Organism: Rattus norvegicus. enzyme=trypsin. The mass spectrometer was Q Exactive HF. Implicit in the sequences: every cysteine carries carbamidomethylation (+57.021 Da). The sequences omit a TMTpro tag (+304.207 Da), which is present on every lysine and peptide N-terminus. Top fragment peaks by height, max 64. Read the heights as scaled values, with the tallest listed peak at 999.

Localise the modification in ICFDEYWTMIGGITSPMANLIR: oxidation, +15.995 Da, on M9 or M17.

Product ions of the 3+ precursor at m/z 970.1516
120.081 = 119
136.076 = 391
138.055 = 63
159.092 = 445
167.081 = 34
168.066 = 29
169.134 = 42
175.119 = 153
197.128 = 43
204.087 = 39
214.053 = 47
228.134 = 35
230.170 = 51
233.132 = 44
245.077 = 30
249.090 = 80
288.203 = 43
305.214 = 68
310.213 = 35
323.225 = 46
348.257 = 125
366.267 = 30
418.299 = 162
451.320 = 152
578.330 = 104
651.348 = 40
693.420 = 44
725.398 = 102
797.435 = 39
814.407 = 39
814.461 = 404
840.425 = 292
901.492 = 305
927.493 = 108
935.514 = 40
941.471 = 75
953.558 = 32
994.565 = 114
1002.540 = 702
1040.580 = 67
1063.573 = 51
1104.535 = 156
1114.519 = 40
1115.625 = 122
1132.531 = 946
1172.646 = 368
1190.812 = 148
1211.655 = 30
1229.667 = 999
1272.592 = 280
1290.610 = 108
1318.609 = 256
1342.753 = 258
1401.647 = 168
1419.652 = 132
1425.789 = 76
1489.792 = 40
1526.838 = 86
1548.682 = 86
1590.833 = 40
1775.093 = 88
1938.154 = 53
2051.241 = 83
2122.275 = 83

The modification must be on M9, not on M17, to fit y7 at 814.461, y9 at 1002.540 and y12 at 1229.667. The modification sits at M9, so the peptide is ICFDEYWTM[Oxidation]IGGITSPMANLIR.

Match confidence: confident, 99%
Labelled peaks:
175.119  y1
288.203  y2
814.461  y7
901.492  y8
1002.540  y9
1115.625  y10
1172.646  y11
1229.667  y12
1342.753  y13
1489.792  y14
1590.833  y15
418.299  b1
578.330  b2
725.398  b3
840.425  b4
1132.531  b6
1318.609  b7
1419.652  b8
797.435  y7-NH3
1211.655  y12-H2O
1425.789  y14-CH4SO
1526.838  y15-CH4SO
1114.519  b6-H2O
1401.647  b8-H2O
1548.682  b9-H2O
1104.535  a6
1290.610  a7
228.134  int. NL
245.077  int. DE
249.090  int. TM[Oxidation]
120.081  imm F
136.076  imm Y
159.092  imm W
305.214  cleaved tag